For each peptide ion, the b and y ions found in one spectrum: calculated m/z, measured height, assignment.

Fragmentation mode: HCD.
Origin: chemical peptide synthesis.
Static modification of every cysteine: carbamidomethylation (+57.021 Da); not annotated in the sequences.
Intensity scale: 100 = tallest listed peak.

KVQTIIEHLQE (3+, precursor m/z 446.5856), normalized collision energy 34
148.060 100 y1
228.171 10 b2
276.119 2 y2
356.229 15 b3
389.203 3 y3
457.277 41 b4
475.277 20 b8(2+)
526.262 8 y4
570.361 17 b5
655.305 6 y5
768.389 11 y6
812.488 9 b7
949.547 2 b8

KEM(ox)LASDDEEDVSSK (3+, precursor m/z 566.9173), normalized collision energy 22
147.113 11 y1
161.092 6 y3(2+)
234.145 11 y2
295.154 24 b5(2+)
321.177 52 y3
332.661 9 y6(2+)
338.670 23 b6(2+)
396.184 11 b7(2+)
405.180 9 b3
420.245 18 y4
453.697 11 b8(2+)
454.696 18 y8(2+)
512.209 15 y9(2+)
518.264 43 b4
535.272 79 y5
555.725 16 y10(2+)
582.740 8 b10(2+)
589.301 75 b5
640.253 14 b11(2+)
664.315 100 y6
676.333 32 b6
791.360 26 b7
793.357 35 y7
906.387 35 b8
908.384 25 y8
1023.411 7 y9
1035.430 22 b9
1110.443 8 y10

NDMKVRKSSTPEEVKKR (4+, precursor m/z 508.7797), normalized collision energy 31
175.119 28 y1
230.077 34 b2
265.692 54 y4(2+)
303.214 13 y2
330.214 16 y5(2+)
431.309 31 y3
443.261 43 y7(2+)
515.302 47 y13(3+)
530.377 12 y4
558.000 62 y14(3+)
580.817 11 y10(2+)
601.680 100 y15(3+)
640.023 45 y16(3+)
659.420 10 y5
687.346 27 b12(2+)
751.867 37 b13(2+)
885.515 14 y7

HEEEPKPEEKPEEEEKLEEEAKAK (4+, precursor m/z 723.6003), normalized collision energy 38
147.113 24 y1
218.150 43 y2
267.109 89 b2
283.136 2 b7(3+)
346.245 17 y3
396.151 27 b3
417.282 20 y4
424.201 7 b7(2+)
459.251 2 y8(2+)
488.722 4 b8(2+)
523.298 8 y9(2+)
525.194 100 b4
546.325 12 y5
553.243 2 b9(2+)
573.257 2 b14(3+)
616.271 2 b15(3+)
617.291 15 b10(2+)
622.247 9 b5
658.969 5 b16(3+)
675.367 18 y6
682.336 3 y17(3+)
696.664 4 b17(3+)
714.686 8 y18(3+)
716.862 5 y12(2+)
730.339 4 b12(2+)
739.678 2 b18(3+)
750.342 15 b6
781.383 4 y13(2+)
794.860 3 b13(2+)
804.410 28 y7
829.910 18 y14(2+)
849.385 2 b21(3+)
859.381 4 b14(2+)
893.957 7 y15(2+)
917.494 29 y8
923.903 8 b15(2+)
958.478 5 y16(2+)
976.437 5 b8
1045.589 6 y9
1071.526 12 y18(2+)
1105.480 5 b9
1174.631 4 y10
1233.575 4 b10
1303.674 4 y11
1658.812 7 y14

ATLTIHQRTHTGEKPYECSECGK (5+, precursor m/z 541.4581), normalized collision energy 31
147.113 19 y1
173.092 68 b2
204.134 25 y2
364.165 33 y3
493.208 10 y4
565.218 27 y9(2+)
646.953 18 y16(3+)
689.639 35 y17(3+)
722.298 14 y12(2+)
735.325 100 y18(3+)
740.270 29 y6
772.821 13 y13(2+)
773.020 36 y19(3+)
806.702 62 y20(3+)
869.313 21 y7
1032.376 10 y8
1129.429 17 y9

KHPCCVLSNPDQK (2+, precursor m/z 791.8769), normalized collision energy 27
266.161 49 b2
275.171 21 y2
487.251 16 y4
654.795 7 b11(2+)
659.300 25 y11(2+)
718.824 21 b12(2+)
727.829 58 y12(2+)
782.344 6 b6
1096.503 15 b9
1220.540 8 y10
1308.582 19 b11
1317.593 100 y11

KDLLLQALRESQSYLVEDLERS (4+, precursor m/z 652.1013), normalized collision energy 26
106.050 7 y1
262.151 7 y2
374.677 6 y6(2+)
391.194 17 y3
424.211 14 y7(2+)
480.753 5 y8(2+)
504.278 14 y4
586.996 5 b15(3+)
619.305 47 y5
698.401 15 b12(2+)
741.917 61 b13(2+)
748.347 88 y6
823.449 100 b14(2+)
834.118 5 b21(3+)
847.416 56 y7
879.991 96 b15(2+)
929.525 22 b16(2+)
960.500 11 y8
994.047 6 b17(2+)
1051.560 6 b18(2+)

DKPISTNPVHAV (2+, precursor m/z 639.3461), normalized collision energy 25
118.086 22 y1
244.129 47 b2
326.182 23 y3
517.785 100 y10(2+)
522.303 14 y5
545.288 53 b10(2+)
580.807 60 b11(2+)
581.833 37 y11(2+)
636.346 8 y6
737.394 10 y7
824.426 24 y8
952.510 26 b9
1034.563 75 y10